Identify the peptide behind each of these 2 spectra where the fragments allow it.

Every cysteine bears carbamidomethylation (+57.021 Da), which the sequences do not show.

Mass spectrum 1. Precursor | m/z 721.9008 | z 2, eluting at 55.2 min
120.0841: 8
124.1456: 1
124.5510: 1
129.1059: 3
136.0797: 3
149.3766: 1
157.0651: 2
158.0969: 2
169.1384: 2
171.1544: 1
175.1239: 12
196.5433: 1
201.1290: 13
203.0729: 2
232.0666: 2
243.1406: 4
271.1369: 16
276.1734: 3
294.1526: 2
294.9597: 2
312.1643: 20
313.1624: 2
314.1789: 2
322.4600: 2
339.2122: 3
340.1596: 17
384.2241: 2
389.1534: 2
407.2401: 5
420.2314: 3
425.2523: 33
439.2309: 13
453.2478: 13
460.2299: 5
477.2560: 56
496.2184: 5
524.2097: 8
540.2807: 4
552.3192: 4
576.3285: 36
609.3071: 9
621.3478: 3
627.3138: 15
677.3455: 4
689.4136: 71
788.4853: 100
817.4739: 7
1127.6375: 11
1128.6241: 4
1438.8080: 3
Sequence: [Carbamyl]-QIQEIVLVGGSTR, low
Peak identities: no assignments

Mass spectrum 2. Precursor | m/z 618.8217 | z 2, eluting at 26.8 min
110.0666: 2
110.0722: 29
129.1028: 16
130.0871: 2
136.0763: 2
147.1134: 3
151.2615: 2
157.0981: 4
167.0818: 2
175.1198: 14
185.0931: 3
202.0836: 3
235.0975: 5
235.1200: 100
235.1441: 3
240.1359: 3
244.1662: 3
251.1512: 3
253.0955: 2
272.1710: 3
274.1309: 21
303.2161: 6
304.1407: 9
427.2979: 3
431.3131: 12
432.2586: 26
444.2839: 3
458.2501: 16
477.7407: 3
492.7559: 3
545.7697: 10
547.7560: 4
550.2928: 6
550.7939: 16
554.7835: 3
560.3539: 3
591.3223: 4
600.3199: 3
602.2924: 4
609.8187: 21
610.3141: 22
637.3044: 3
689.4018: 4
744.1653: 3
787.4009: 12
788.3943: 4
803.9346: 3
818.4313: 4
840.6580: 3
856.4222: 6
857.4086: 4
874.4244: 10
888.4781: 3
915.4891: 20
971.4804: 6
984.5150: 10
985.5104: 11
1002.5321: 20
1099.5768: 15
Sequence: HPSPEEEKRK, high
Modifications: none
Share of listed intensity explained: 65%
Bonds covered: 9 of 9
Protein: Small ribosomal subunit protein eS27 (RPS27, P42677)
Position in protein: 9-18
Peak identities:
| m/z | ion |
|---|---|
| 110.0722 | imm. H |
| 129.1028 | y1-H2O |
| 130.0871 | y1-NH3 |
| 147.1134 | y1 |
| 157.0981 | int(PS-CO) |
| 167.0818 | int(PS-H2O) |
| 185.0931 | int(PS) |
| 235.1200 | b2 |
| 303.2161 | y2 |
| 304.1407 | b3-H2O |
| 431.3131 | y3 |
| 458.2501 | y7++ |
| 492.7559 | y8-H2O++ |
| 545.7697 | b9++ |
| 550.2928 | y9++ |
| 560.3539 | y4 |
| 609.8187 | p-H2O++ |
| 610.3141 | p-NH3++ |
| 689.4018 | y5 |
| 818.4313 | y6 |
| 915.4891 | y7 |
| 984.5150 | y8-H2O |
| 985.5104 | y8-NH3 |
| 1002.5321 | y8 |
| 1099.5768 | y9 |

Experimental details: Sample origin: Homo sapiens. Frag. method: HCD.